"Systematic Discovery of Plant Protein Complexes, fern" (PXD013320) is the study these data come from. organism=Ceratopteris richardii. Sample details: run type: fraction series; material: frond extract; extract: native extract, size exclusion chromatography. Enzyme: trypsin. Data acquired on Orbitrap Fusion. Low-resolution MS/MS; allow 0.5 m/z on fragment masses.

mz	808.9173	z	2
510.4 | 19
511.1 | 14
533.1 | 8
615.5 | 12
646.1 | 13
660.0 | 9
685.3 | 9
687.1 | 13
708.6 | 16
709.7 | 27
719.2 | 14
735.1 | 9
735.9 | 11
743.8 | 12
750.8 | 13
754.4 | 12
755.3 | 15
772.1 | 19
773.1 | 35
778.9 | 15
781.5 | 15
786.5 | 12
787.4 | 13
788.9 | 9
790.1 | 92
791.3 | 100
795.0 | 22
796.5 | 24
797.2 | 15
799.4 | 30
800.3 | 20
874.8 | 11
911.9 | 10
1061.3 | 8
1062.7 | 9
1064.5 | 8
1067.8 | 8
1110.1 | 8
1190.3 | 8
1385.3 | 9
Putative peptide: GQEIETDVVLMAVGR (90%)
Mods: none
Monoisotopic mass: 1615.8240 Da
Bonds covered: 2 of 14
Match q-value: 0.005
Protein match: Glutathione reductase (KP509_39G000500, A0A8T2PXQ2)
Position in protein: 277-291
Protein's organism: Ceratopteris richardii
Ion assignments: y5 533.1 | b7-H2O 755.3 | b7 773.1